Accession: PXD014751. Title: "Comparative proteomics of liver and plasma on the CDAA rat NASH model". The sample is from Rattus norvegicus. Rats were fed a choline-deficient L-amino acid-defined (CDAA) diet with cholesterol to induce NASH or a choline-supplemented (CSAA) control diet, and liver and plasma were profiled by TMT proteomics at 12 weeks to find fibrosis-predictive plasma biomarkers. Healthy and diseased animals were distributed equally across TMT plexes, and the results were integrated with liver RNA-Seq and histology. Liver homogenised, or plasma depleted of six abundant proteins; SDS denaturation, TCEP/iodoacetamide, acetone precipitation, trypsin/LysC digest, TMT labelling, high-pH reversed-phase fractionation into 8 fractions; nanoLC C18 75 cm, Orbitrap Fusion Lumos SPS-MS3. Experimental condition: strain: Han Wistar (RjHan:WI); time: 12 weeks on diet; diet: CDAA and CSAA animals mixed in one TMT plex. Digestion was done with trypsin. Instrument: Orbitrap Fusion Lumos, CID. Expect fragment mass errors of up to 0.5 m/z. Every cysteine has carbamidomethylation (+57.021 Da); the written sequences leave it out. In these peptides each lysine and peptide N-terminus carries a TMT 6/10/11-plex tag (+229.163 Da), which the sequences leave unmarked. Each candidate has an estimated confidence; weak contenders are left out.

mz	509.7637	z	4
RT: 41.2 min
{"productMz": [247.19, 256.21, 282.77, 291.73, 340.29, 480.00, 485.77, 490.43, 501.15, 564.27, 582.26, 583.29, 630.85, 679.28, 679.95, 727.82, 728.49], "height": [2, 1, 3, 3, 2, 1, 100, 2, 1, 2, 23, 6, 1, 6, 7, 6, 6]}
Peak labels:
727.82,y15(2+)
485.77,y15(3+)
582.26,b4
291.73,b4(2+)
564.27,b4-H2O
583.29,b4+i
Plausible peptides:
1. GHSAPPGGPGPHQQQAGAR, weak
Neutral mass: 2035.026 Da